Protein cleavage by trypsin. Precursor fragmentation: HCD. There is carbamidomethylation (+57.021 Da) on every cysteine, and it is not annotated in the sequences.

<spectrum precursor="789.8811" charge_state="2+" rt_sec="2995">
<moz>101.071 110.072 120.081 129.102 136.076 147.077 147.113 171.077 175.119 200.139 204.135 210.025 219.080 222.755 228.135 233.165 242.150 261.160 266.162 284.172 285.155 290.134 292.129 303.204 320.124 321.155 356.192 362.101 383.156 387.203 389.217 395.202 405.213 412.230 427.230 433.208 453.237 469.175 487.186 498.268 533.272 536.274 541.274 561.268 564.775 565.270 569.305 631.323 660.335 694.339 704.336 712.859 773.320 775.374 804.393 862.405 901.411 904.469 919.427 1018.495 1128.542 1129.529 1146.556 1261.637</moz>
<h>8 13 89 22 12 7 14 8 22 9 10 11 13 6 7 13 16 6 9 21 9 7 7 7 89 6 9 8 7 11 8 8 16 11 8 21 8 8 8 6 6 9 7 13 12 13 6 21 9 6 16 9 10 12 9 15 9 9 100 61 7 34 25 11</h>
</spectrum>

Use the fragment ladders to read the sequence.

The uncharged mass of the precursor at m/z 789.8811 (2+) is 1577.748 Da.

y series, reading in from the C-terminus, initial value water plus a proton (19.018):
y1 147.113: +128.095 = K
y2 284.172: +137.059 = H
y3 412.230: +128.058 = Q
y4 541.274: +129.044 = E
y5 704.336: +163.062 = Y
y6 775.374: +71.038 = A
y7 862.405: +87.031 = S
y8 919.427: +57.022 = G
y9 1018.495: +99.068 = V
y10 1146.556: +128.061 = Q
Beyond the last y ion, up to the whole peptide (MH+): 432.20 = a stretch of undetermined residues

From a start of one proton (1.007), the b ions read from the N-terminal end:
b? 320.124: +319.117 = a stretch of undetermined residues
b? 433.208: +113.084 = L/I
b? 561.268: +128.060 = Q
b? 660.335: +99.067 = V
b? 804.393: +144.058 = a gap consistent with G + S

The steps fix [319.117 Da]LQVGSAYEQHK, where a mass stands for residues that they leave open. L is written for L/I.

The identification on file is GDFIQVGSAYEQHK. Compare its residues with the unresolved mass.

319.117 = GDF (calculated 319.117)
Its calculated mass is 1577.747 Da, and the precursor gives 1577.748.

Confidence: almost certain, 99%
Ion assignments: 101.07 = immonium Q | 110.07 = immonium H | 120.08 = immonium F | 129.10 = y1-18 | 136.08 = immonium Y | 147.11 = y1 | 200.14 = int QV-28 | 228.14 = int QV | 233.17 = int FI-28 | 242.15 = int IQ | 261.16 = int FI | 266.16 = y2-18 | 284.17 = y2 | 285.16 = int QVG | 292.13 = a3 | 320.12 = b3 | 389.22 = int FIQ | 395.20 = y3-17 | 405.21 = a4 | 412.23 = y3 | 433.21 = b4 | 533.27 = a5 | 541.27 = y4 | 561.27 = b5 | 564.78 = y10-18^2+ | 565.27 = y10-17^2+ | 660.34 = b6 | 704.34 = y5 | 775.37 = y6 | 804.39 = b8 | 862.41 = y7 | 901.41 = y8-18 | 919.43 = y8 | 1018.50 = y9 | 1128.54 = y10-18 | 1129.53 = y10-17 | 1146.56 = y10